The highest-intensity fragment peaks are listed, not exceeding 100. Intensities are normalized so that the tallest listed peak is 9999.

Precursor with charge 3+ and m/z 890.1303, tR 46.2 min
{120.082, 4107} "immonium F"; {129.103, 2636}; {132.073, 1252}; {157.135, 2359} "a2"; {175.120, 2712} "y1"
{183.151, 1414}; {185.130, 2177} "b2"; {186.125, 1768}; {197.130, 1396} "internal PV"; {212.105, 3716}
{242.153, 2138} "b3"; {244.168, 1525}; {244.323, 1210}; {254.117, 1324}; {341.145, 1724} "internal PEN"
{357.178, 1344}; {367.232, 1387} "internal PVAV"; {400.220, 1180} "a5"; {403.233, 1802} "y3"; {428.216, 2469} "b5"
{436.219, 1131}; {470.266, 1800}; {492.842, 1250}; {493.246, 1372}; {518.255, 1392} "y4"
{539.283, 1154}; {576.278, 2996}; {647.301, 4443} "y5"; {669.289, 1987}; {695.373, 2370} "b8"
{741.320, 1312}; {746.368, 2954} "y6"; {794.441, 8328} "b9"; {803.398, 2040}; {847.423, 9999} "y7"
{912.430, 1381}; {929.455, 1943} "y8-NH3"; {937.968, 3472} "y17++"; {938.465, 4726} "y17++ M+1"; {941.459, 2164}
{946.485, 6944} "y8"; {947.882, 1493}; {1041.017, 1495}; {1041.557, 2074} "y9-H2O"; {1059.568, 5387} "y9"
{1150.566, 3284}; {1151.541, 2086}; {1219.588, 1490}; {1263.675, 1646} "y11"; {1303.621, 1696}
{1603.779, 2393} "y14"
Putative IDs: {"LAGGEPVAVPSSPENGFLVTVEDLDR": "99%"}
Formula: C117H186N30O41 | Error: +11.2 ppm | Intensity explained: 64% | Bond coverage: 15 of 25 | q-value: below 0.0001 | From protein: Aminotransferase (C3Y92_19775, A0A4P6HQE7) | Protein positions: 133-158 | Neutral mass: 2667.369 Da

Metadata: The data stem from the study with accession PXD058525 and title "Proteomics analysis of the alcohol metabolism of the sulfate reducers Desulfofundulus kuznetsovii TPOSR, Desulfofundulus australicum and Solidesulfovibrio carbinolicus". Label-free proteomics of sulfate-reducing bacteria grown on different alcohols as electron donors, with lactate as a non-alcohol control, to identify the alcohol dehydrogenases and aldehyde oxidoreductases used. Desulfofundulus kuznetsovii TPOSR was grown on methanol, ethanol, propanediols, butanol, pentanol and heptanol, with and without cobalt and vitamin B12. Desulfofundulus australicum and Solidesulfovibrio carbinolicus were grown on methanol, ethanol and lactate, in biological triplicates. Recorded for this sample: material: cells; genotype: wild type; treatment: electron donor: methanol; dose: 20 mM; medium: sulfate basal medium with cobalt and vitamin B12; time: mid-exponential phase. Proteolysis: trypsin. MS instrument: Orbitrap Exploris 480 | fragmentation: HCD.